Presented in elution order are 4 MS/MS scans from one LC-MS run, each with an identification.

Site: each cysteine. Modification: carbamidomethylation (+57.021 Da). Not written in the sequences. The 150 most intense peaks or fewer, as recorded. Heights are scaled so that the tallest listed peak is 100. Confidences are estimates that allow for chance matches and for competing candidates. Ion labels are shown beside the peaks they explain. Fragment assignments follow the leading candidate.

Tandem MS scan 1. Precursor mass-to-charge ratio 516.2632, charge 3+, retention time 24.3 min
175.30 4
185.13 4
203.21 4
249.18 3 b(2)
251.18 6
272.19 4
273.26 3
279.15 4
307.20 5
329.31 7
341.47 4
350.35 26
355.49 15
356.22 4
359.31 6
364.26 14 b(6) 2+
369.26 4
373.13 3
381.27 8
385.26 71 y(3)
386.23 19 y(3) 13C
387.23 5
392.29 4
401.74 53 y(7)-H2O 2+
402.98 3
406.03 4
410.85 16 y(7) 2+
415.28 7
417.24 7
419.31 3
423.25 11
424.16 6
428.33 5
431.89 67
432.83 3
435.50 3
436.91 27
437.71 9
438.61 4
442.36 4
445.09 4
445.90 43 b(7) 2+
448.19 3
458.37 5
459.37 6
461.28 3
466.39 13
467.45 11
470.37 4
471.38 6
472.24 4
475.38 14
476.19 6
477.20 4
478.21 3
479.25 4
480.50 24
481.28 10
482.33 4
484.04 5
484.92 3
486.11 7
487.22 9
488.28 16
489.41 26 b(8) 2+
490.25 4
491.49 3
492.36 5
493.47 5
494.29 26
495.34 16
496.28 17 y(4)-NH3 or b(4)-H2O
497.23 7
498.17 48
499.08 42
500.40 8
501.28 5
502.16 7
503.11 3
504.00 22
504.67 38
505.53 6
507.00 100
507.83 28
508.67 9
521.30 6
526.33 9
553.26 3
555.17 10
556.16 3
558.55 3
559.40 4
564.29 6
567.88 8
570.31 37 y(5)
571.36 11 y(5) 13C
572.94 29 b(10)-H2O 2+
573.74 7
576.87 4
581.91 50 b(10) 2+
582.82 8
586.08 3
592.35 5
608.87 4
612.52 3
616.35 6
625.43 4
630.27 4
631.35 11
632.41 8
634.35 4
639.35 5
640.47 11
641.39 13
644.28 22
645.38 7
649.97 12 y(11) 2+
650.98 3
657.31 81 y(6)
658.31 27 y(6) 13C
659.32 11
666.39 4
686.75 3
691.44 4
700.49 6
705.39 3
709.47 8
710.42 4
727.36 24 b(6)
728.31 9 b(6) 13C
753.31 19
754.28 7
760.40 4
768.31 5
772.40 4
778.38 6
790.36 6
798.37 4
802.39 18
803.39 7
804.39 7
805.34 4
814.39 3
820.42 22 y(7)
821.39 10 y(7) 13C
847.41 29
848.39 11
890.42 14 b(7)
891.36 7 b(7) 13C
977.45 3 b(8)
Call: FTQHNVYSGQPLR, firm
Neutral mass: 1545.768 Da

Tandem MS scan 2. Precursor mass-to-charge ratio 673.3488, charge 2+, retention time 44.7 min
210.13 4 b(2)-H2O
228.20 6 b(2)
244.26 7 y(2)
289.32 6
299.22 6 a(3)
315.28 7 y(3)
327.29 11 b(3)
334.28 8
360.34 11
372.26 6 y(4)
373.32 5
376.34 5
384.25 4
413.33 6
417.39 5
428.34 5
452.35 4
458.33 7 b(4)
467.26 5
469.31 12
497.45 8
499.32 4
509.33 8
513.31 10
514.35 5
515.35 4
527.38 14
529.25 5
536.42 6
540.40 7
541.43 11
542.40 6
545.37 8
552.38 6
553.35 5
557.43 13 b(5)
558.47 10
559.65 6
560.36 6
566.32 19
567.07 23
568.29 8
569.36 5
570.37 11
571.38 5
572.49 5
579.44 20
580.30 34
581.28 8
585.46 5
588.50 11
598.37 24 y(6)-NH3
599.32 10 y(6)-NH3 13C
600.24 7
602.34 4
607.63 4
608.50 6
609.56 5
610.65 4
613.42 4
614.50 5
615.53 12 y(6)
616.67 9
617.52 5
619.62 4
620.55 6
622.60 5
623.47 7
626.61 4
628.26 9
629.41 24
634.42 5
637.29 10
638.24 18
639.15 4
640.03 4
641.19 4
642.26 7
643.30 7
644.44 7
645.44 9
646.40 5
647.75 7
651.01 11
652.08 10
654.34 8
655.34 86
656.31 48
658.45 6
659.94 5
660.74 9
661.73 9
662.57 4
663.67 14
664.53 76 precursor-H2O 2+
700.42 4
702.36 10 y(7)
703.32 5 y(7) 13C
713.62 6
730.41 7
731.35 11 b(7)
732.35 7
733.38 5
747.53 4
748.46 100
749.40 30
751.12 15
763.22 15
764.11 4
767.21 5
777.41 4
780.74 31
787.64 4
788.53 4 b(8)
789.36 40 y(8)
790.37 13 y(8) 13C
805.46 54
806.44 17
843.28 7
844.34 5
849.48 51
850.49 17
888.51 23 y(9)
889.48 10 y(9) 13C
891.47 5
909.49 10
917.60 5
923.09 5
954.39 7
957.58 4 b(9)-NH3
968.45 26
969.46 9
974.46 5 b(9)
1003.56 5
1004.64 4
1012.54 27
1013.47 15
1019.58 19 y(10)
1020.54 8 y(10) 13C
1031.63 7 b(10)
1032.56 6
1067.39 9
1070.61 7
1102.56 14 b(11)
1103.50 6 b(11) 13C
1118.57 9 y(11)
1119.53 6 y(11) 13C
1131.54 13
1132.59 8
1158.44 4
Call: LNVMVSSGWGAPK, firm
Neutral mass: 1344.683 Da

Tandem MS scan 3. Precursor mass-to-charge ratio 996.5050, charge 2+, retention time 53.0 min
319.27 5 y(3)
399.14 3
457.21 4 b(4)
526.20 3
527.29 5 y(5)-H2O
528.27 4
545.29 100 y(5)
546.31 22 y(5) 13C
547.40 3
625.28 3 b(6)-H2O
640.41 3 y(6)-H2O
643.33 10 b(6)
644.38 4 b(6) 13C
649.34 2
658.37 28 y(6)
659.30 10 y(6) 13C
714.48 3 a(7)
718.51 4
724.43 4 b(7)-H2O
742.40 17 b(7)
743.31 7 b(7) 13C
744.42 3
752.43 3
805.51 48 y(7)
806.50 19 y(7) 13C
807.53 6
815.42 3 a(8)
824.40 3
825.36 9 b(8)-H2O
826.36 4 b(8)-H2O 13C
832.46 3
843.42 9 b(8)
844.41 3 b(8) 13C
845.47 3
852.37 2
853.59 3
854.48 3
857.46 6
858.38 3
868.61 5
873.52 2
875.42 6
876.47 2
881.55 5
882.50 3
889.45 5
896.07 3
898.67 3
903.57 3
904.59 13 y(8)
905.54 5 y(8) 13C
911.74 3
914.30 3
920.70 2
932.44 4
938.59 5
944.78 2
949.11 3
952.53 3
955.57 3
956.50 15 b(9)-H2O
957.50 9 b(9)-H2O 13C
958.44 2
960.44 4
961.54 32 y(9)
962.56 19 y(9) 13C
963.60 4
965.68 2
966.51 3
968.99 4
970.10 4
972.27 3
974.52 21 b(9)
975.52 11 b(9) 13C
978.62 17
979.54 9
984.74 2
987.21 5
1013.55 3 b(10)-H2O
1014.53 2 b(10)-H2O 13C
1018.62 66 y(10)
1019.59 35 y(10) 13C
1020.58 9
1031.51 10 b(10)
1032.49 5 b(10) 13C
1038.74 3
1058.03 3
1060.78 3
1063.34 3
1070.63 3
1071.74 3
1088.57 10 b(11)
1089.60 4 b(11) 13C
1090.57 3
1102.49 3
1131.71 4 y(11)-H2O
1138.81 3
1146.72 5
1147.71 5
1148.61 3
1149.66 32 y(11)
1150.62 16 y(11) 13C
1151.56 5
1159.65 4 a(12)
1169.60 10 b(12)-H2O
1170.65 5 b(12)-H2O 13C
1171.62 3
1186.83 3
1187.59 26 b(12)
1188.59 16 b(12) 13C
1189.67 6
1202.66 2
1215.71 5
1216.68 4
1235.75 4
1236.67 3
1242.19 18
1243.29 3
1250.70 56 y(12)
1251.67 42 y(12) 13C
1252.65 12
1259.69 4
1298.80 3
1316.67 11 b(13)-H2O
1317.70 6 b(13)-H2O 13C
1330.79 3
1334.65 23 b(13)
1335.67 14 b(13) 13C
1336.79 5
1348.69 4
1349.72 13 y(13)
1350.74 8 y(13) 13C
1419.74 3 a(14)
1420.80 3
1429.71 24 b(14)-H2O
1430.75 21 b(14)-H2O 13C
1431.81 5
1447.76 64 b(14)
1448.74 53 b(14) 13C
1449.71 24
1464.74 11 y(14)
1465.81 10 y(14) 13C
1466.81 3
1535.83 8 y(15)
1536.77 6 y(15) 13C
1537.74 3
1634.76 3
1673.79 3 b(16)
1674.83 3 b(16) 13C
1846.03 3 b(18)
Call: VEEVADVTMGGVFLPETAK, firm
Neutral mass: 1990.995 Da

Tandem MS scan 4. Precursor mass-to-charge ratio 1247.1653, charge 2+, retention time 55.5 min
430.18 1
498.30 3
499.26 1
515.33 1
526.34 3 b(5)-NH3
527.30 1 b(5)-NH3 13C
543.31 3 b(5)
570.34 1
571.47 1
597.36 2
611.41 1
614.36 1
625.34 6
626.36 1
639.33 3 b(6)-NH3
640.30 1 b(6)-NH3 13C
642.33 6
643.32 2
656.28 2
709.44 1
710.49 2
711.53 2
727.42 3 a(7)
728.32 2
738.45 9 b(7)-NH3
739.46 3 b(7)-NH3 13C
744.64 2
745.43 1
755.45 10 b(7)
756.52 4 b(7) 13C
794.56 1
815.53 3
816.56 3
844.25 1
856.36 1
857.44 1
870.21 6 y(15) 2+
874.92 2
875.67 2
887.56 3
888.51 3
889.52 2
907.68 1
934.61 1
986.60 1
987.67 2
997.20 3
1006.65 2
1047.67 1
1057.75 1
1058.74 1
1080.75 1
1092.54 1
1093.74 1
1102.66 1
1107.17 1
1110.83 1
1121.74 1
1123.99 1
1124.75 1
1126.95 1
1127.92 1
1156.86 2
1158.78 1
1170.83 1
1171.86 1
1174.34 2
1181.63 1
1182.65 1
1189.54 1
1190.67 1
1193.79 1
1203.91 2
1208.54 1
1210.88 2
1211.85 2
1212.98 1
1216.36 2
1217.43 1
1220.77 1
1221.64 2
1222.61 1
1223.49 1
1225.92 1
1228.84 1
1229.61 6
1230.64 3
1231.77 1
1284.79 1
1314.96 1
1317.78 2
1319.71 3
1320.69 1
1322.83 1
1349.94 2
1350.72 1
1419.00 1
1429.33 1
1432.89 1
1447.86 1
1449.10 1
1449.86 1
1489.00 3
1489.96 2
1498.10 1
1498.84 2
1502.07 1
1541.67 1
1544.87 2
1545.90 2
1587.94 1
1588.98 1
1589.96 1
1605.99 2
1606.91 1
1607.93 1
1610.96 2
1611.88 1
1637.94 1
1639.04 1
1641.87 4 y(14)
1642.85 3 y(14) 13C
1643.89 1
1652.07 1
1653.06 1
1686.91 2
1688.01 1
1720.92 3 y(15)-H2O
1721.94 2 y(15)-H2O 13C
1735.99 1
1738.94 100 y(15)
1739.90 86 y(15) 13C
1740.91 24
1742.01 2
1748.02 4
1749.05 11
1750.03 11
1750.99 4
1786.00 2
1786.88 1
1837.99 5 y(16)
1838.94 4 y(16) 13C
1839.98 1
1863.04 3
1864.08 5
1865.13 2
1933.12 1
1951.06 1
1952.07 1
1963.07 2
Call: LPANFLVPPPLIEHVSGEYLCK, good
Neutral mass: 2492.316 Da

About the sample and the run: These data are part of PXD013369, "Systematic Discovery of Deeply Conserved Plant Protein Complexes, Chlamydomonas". Taxonomy: Chlamydomonas reinhardtii. Co-fractionation mass spectrometry (CF-MS) of Chlamydomonas reinhardtii native protein extracts, used to find conserved plant protein complexes. Whole-organism extract of strain UTEX 90 was separated by size exclusion and by ion exchange chromatography. An attempted nuclear extract of the cell-wall-less strain UTEX 2337 was separated by size exclusion. Each fraction was analysed by LC-MS/MS. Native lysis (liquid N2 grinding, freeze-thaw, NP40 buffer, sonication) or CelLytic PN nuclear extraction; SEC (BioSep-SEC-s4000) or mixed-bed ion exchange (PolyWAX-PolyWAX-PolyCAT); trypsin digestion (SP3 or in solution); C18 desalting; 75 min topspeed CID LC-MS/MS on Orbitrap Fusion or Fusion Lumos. The sample: run type: fraction series; material: whole cells; fraction: 50. Proteins were cut into peptides with trypsin. Fragmentation: CID. Fragments were measured at unit resolution, so match them within 0.5 m/z.